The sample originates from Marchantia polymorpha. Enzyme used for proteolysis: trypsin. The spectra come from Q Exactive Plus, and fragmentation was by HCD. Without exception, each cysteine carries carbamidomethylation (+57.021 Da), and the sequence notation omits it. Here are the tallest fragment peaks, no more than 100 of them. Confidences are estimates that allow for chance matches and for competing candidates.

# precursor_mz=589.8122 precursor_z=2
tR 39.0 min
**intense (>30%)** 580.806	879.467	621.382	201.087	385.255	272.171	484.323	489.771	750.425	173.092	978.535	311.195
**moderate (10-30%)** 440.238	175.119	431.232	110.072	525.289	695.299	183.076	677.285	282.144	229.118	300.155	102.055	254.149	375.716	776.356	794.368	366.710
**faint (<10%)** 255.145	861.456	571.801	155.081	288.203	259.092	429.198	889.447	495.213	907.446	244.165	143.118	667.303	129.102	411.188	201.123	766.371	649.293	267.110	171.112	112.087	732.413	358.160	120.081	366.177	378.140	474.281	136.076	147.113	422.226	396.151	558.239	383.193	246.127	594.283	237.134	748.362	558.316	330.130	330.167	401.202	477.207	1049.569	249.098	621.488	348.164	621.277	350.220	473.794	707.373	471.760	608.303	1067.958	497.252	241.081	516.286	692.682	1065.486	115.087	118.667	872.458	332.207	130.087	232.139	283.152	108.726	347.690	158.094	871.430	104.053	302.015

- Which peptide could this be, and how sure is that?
  EAVEEHVLPR
Confidence: 99%

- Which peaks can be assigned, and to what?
  m/z 175.119: y1
m/z 272.171: y2
m/z 385.255: y3
m/z 484.323: y4
m/z 621.382: y5
m/z 311.195: y5++
m/z 750.425: y6
m/z 375.716: y6++
m/z 879.467: y7
m/z 440.238: y7++
m/z 978.535: y8
m/z 489.771: y8++
m/z 1049.569: y9
m/z 525.289: y9++
m/z 201.087: b2
m/z 300.155: b3
m/z 429.198: b4
m/z 558.239: b5
m/z 695.299: b6
m/z 794.368: b7
m/z 907.446: b8
m/z 158.094: y1-NH3
m/z 255.145: y2-NH3
m/z 732.413: y6-H2O
m/z 366.710: y6-H2O++
m/z 861.456: y7-H2O
m/z 431.232: y7-H2O++
m/z 516.286: y9-H2O++
m/z 183.076: b2-H2O
m/z 282.144: b3-H2O
m/z 411.188: b4-H2O
m/z 677.285: b6-H2O
m/z 776.356: b7-H2O
m/z 889.447: b8-H2O
m/z 102.055: a1
m/z 173.092: a2
m/z 401.202: a4
m/z 667.303: a6
m/z 766.371: a7
m/z 580.806: p-H2O++
m/z 143.118: internal AV-CO
m/z 171.112: internal AV
m/z 201.123: internal VE-CO
m/z 229.118: internal VE
m/z 237.134: internal HV
m/z 241.081: internal EE-H2O
m/z 249.098: internal EH-H2O
m/z 259.092: internal EE
m/z 267.110: internal EH
m/z 348.164: internal EHV-H2O
m/z 350.220: internal HVL
m/z 358.160: internal VEE
m/z 366.177: internal EHV
m/z 378.140: internal EEH-H2O
m/z 396.151: internal EEH
m/z 110.072: imm(H)
m/z 112.087: imm(R-NH3)

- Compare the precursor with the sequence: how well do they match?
  The calculated m/z comes out at 589.8118, for an error of +0.6 ppm.

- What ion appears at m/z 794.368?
  That peak, m/z 794.368, is b7: the first 7 residues (EAVEEHV), charge 1+.